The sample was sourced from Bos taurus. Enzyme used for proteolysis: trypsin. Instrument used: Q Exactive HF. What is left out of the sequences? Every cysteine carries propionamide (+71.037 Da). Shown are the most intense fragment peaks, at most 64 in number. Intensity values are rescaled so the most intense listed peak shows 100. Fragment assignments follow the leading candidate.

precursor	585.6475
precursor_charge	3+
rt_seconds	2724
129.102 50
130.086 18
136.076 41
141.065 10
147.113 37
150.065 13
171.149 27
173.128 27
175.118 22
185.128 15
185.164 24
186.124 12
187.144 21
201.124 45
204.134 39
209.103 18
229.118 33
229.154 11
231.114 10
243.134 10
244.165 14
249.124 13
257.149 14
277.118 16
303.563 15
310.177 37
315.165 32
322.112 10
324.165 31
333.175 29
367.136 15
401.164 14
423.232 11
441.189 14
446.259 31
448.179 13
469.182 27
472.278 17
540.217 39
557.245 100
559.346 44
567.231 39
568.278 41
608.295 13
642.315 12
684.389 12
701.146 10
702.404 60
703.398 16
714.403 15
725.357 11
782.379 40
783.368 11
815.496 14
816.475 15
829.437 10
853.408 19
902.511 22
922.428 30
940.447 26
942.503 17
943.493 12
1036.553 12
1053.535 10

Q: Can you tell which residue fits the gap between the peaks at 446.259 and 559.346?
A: The match is leucine or isoleucine (L/I): gap 113.087, residue mass 113.084.

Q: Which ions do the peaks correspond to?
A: 147.113: y1 +K, 204.134: y2 +G, 333.175: y3 +E, 446.259: y4 +L, 559.346: y5 +L, 702.404: y6 +E[+14.0157], 815.496: y7 +L, 902.511: y8 +S, 324.165: b3 +VSH, 423.232: b4 +V, 725.357: b8, 782.379: b9 +G, 853.408: b10 +A, 940.447: b11 +S, 1053.535: b12 +L, 129.102: y1-H2O, 130.086: y1-NH3, 186.124: y2-H2O, 315.165: y3-H2O, 684.389: y6-H2O, 922.428: b11-H2O

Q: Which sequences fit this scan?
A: VSHVSTGGGASLE[+14.0157]LLEGK
ID confidence: fairly high, 90%
Competing matches: none

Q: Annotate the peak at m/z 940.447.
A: That's b11 at m/z 940.447, in other words the first 11 residues (VSHVSTGGGAS), charge 1+.

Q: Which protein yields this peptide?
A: Phosphoglycerate kinase 1 (PGK1, Q3T0P6), residues 389 to 406 (other genes whose proteins hold it: 1).